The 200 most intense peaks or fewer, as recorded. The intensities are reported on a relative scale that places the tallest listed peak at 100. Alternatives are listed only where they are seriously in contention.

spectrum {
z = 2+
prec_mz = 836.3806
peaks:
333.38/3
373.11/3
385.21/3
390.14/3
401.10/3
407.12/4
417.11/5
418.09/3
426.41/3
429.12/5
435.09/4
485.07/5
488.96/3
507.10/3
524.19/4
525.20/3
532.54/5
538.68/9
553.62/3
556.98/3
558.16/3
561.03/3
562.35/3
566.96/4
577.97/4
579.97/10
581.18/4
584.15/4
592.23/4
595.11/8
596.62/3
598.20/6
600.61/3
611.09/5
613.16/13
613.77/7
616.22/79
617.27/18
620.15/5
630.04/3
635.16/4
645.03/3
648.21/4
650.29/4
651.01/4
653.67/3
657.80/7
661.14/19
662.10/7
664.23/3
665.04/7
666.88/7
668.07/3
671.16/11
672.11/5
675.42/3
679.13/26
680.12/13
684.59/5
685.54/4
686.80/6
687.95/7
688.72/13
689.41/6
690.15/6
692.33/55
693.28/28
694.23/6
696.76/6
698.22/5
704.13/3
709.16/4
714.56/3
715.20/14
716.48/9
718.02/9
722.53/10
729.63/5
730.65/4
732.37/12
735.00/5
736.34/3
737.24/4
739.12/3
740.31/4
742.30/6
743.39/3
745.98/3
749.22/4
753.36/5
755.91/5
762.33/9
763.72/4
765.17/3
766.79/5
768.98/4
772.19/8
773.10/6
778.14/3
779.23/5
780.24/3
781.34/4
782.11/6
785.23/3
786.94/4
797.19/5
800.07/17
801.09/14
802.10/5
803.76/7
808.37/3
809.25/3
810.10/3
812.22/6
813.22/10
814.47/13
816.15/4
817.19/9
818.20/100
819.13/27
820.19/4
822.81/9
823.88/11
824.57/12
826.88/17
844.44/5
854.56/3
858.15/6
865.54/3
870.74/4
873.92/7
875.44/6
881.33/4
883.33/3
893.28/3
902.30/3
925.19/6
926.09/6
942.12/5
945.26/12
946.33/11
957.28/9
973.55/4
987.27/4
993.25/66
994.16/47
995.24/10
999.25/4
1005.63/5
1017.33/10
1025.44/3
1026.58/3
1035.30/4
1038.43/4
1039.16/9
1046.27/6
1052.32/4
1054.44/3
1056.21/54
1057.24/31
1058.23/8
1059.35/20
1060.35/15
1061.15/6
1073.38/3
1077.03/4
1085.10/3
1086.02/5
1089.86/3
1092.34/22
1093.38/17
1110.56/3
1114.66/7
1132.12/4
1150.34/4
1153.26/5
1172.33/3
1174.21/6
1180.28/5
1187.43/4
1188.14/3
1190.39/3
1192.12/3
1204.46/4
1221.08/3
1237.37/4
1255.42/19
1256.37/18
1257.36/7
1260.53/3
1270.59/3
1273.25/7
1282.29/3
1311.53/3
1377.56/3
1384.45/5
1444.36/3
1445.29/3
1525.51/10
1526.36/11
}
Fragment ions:
m/z 390.14: y3
m/z 616.22: y5
m/z 715.20: y6
m/z 993.25: y8
m/z 1092.34: y9
m/z 1255.42: y10
m/z 1384.45: y11
m/z 579.97: b5
m/z 679.13: b6
m/z 957.28: b8
m/z 1056.21: b9
m/z 1153.26: b10
m/z 1282.29: b11
m/z 1525.51: b13
m/z 698.22: y6-NH3
m/z 812.22: y7-H2O
m/z 813.22: y7-NH3
m/z 661.14: b6-H2O
m/z 617.27: y5 13C
m/z 662.10: b6-H2O 13C
m/z 680.12: b6 13C
m/z 994.16: y8 13C
m/z 1057.24: b9 13C
m/z 1093.38: y9 13C
m/z 1256.37: y10 13C
Putative IDs:
  DTAEYVYDVPEGWK - 99%
Modifications: none
Calculated monoisotopic mass: 1670.7464 Da
Precursor mass error: +0.1 ppm
Matched intensity: 31%
Bond coverage: 9 of 13
Stretches of unproven order: D1-A3, Y7-D8, G12-W13

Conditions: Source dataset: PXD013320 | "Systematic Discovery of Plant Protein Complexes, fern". Species sampled: Ceratopteris richardii. Frozen fronds powdered, extracted in Tris/NaCl/NP40 buffer, fractionated by SEC (BioSep SEC-s4000), SP3 bead digestion with trypsin, C18 desalting, Orbitrap Fusion data-dependent CID, 75 min gradient. The sample: run type: fraction series; material: frond extract; extract: native extract, size exclusion chromatography. Cleavage enzyme: trypsin. Run on Orbitrap Fusion. Fragment tolerance: 0.5 m/z.